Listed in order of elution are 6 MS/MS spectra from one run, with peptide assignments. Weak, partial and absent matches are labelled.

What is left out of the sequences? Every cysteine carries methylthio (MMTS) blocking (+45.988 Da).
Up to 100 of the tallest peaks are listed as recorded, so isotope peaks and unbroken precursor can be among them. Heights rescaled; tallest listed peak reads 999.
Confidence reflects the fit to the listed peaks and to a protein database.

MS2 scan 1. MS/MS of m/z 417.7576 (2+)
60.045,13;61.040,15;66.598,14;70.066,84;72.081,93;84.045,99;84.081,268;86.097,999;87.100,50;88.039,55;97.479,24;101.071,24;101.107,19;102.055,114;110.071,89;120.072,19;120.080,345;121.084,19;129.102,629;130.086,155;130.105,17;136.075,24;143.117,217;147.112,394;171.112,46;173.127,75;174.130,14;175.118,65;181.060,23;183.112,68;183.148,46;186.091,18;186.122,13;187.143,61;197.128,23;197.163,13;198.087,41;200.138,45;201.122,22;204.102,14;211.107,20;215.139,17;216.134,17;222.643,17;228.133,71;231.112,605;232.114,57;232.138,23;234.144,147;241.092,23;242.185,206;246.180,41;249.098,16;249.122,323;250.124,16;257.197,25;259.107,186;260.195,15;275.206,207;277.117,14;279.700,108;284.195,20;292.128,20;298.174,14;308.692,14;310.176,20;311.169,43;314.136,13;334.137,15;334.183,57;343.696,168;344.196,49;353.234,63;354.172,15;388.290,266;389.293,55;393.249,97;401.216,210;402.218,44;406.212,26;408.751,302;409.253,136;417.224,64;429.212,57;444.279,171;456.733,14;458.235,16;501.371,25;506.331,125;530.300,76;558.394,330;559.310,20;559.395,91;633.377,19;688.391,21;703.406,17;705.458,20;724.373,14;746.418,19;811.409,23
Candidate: EFGILKK
Est. probability: 99%
Lower-ranked matches: none in contention
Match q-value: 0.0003
Fragment assignments: 84.045 imm E-18 | 84.081 imm K-17 | 86.097 imm L/I | 87.100 imm L/I iso1 | 101.107 imm K | 102.055 a1 | 120.080 imm F | 121.084 imm F iso1 | 129.102 y1-18 | 130.086 y1-17 | 130.105 y1-18 iso1 | 143.117 internal-GI-28 | 147.112 y1 | 171.112 internal-GI | 242.185 internal-LK | 249.122 a2 | 250.124 a2 iso1 | 257.197 y2-18 | 259.107 b2-18 | 275.206 y2 | 277.117 b2 | 279.700 y5(2+) | 284.195 internal-GIL | 334.137 b3 | 353.234 y6(2+) | 388.290 y3 | 389.293 y3 iso1 | 408.751 parent-18(2+) | 409.253 parent-18(2+) iso1 | 429.212 b4-18 | 501.371 y4 | 558.394 y5 | 559.395 y5 iso1 | 688.391 b6 | 705.458 y6

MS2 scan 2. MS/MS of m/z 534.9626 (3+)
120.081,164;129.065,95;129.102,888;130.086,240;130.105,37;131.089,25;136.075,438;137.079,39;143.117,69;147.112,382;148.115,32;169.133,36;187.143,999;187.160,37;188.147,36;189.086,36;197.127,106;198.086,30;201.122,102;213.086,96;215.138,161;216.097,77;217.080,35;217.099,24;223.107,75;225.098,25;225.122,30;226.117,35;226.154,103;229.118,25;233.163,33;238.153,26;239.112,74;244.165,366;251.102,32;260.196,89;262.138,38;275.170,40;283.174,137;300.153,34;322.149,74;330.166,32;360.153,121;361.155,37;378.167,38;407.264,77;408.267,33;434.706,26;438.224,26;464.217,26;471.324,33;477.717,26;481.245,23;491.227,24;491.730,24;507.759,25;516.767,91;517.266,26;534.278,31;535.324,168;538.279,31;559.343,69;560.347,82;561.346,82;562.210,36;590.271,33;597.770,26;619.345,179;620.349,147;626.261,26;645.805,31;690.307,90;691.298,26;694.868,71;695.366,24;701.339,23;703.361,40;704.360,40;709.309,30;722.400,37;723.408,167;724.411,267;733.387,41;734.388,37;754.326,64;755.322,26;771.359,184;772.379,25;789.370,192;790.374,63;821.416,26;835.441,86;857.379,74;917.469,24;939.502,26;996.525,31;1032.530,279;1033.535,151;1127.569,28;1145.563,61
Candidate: TLDIKPGYEDKVPK
Est. probability: 90%
Lower-ranked matches: none in contention
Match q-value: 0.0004
Fragment assignments: 129.102 y1-18 | 130.086 y1-17 | 130.105 y1-18 iso1 | 131.089 y1-17 iso1 | 136.075 imm Y | 137.079 imm Y iso1 | 147.112 y1 | 148.115 y1 iso1 | 187.143 a2 | 188.147 a2 iso1 | 197.127 b2-18 | 215.138 b2 | 226.154 y2-18 | 244.165 y2 | 283.174 internal-KPG | 330.166 b3 | 471.324 y4 | 507.759 y9-18(2+) | 516.767 y9(2+) | 517.266 y9(2+) iso1 | 562.210 internal-PGYED | 690.307 internal-PGYEDK | 694.868 y12(2+) | 695.366 y12(2+) iso1 | 917.469 y8-18 | 1032.530 y9 | 1033.535 y9 iso1
Looks chimeric with: YSHTHQLNPDFIK, 3+, precursor 533.94. Ions: 251.102 b2 | 260.196 y2 | 407.264 y3 | 619.345 y5 | 626.261 b5 | 733.387 y6 | 754.326 b6

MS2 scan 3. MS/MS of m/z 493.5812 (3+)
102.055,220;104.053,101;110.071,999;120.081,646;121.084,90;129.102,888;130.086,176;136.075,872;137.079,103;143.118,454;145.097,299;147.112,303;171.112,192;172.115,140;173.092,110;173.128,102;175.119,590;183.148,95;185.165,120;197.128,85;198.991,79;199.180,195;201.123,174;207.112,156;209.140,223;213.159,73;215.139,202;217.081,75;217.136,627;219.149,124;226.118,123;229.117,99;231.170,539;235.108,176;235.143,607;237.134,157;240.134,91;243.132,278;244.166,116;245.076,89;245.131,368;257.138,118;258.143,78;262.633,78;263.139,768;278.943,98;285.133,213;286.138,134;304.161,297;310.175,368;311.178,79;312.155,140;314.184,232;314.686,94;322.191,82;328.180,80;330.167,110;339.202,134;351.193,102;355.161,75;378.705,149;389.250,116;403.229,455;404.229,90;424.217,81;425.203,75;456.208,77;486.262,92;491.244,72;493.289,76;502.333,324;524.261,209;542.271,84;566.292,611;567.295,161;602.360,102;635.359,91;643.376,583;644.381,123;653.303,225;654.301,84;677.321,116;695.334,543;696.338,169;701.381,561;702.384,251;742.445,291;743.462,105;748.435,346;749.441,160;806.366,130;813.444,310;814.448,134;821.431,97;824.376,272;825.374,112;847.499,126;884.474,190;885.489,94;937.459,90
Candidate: HFKELEEYVER
Est. probability: 99%
Lower-ranked matches: none in contention
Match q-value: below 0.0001
Fragment assignments: 102.055 imm E | 110.071 imm H | 120.081 imm F | 121.084 imm F iso1 | 136.075 imm Y | 137.079 imm Y iso1 | 175.119 y1 | 257.138 a2 | 262.633 b4-18(2+) | 285.133 b2 | 304.161 y2 | 328.180 b5(2+) | 403.229 y3 | 404.229 y3 iso1 | 524.261 b4-18 | 542.271 b4 | 566.292 y4 | 567.295 y4 iso1 | 677.321 y5-18 | 695.334 y5 | 696.338 y5 iso1 | 806.366 y6-18 | 824.376 y6 | 825.374 y6 iso1 | 937.459 y7

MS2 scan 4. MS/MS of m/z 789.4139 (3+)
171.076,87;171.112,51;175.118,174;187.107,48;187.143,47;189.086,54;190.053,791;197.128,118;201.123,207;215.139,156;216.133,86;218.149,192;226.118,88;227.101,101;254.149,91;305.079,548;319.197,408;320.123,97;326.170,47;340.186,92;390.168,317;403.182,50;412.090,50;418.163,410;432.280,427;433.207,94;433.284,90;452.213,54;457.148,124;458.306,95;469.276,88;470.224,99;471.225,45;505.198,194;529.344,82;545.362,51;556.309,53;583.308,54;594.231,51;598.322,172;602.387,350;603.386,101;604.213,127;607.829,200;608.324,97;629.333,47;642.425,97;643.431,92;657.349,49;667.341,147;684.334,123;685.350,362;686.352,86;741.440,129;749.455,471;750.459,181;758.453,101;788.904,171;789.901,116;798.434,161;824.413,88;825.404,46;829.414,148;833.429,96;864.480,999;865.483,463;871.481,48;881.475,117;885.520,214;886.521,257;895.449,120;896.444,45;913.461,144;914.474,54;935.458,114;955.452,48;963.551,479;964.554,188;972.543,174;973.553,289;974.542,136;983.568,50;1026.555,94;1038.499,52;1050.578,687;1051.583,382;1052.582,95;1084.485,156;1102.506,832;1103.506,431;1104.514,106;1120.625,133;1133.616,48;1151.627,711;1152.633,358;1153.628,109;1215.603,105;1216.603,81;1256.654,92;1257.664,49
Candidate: [+42.0106]-M[+15.9949]DISKPVGSEITSVDFGILTAK
Est. probability: 99%
Lower-ranked matches: none in contention
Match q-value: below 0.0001
Fragment assignments: 171.076 internal-TS-18 | 171.112 internal-GI | 187.107 internal-SV | 187.143 internal-IT-28 | 189.086 internal-TS | 190.053 b1 | 197.128 internal-PV | 201.123 y2-17 | 215.139 internal-IT | 216.133 internal-SK | 218.149 y2 | 254.149 internal-PVG | 305.079 b2 | 319.197 y3 | 320.123 internal-DFG | 390.168 a3 | 403.182 internal-TSVD | 418.163 b3 | 432.280 y4 | 433.207 internal-DFGI | 433.284 y4 iso1 | 470.224 internal-PVGSE | 471.225 internal-PVGSE iso1 | 505.198 b4 | 545.362 y5 | 583.308 internal-PVGSEI | 602.387 y6 | 603.386 y6 iso1 | 749.455 y7 | 750.459 y7 iso1 | 829.414 b7 | 864.480 y8 | 865.483 y8 iso1 | 955.452 b9-18 | 963.551 y9 | 964.554 y9 iso1 | 1050.578 y10 | 1051.583 y10 iso1 | 1052.582 y10 iso2 | 1084.485 b10-18 | 1102.506 b10 | 1103.506 b10 iso1 | 1104.514 b10 iso2 | 1133.616 y11-18 | 1151.627 y11 | 1152.633 y11 iso1 | 1153.628 y11 iso2 | 1215.603 b11 | 1216.603 b11 iso1

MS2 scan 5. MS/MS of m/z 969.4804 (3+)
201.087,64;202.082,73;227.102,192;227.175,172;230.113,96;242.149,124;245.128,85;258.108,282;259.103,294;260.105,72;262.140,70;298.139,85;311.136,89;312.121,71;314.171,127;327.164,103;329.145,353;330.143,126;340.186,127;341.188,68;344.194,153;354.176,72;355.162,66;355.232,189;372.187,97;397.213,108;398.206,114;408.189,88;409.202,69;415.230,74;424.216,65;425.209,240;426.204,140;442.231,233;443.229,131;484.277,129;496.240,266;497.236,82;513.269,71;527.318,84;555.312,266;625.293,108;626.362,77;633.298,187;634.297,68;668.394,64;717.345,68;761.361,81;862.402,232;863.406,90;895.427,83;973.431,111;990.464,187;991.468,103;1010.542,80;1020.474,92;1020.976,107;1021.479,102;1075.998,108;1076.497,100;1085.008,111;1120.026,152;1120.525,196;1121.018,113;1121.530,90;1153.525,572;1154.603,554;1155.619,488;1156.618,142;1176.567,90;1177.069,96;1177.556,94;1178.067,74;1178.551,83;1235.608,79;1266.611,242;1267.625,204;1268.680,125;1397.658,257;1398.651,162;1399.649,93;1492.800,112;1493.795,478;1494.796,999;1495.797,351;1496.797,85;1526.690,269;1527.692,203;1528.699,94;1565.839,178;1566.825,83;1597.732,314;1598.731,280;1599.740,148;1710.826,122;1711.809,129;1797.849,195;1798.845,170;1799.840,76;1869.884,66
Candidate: LIQEALAQGNASLAEMIYQTQHSFDK
Est. probability: 99%
Lower-ranked matches: none in contention
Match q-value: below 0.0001
Fragment assignments: 227.175 b2 | 262.140 y2 | 311.136 internal-QEA-18 | 314.171 internal-EAL | 329.145 internal-QEA | 330.143 internal-GNAS | 355.232 b3 | 442.231 internal-IQEA | 484.277 b4 | 496.240 y4 | 527.318 a5 | 555.312 b5 | 625.293 y10-17(2+) | 633.298 y5 | 634.297 y5 iso1 | 668.394 b6 | 761.361 y6 | 862.402 y7 | 863.406 y7 iso1 | 973.431 y8-17 | 990.464 y8 | 991.468 y8 iso1 | 1020.474 y18(2+) | 1020.976 y18(2+) iso1 | 1021.479 y18(2+) iso2 | 1075.998 y19-17(2+) | 1076.497 y19-17(2+) iso1 | 1120.026 y20(2+) | 1120.525 y20(2+) iso1 | 1121.018 y20(2+) iso2 | 1121.530 y20(2+) iso3 | 1153.525 y9 | 1176.567 y21(2+) | 1177.069 y21(2+) iso1 | 1266.611 y10 | 1397.658 y11 | 1398.651 y11 iso1 | 1399.649 y11 iso2 | 1526.690 y12 | 1527.692 y12 iso1 | 1528.699 y12 iso2 | 1597.732 y13 | 1598.731 y13 iso1 | 1599.740 y13 iso2 | 1710.826 y14 | 1797.849 y15 | 1798.845 y15 iso1 | 1799.840 y15 iso2

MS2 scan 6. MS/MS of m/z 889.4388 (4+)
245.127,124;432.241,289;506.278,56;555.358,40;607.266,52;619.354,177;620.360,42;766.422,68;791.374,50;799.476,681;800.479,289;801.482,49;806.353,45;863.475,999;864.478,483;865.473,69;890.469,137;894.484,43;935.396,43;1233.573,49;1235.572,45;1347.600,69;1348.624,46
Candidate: AEDPSNYENVIDIAEQAGKYEELIPFLLM[+15.9949]AR
Est. probability: 60%
Lower-ranked matches: none in contention
Fragment assignments: 245.127 y4-17(2+) | 432.241 y7(2+) | 506.278 y4 | 555.358 y5-64 | 619.354 y5 | 620.360 y5 iso1 | 766.422 y6 | 799.476 y7-64 | 800.479 y7-64 iso1 | 801.482 y7-64 iso2 | 863.475 y7 | 864.478 y7 iso1

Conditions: The sample was obtained from Saccharomyces cerevisiae. Conditions of this sample: material: whole cell lysate, affinity pulldown eluate; medium: YPD; time: mid-exponential phase. The digesting enzyme was trypsin. Acquisition instrument: Q Exactive.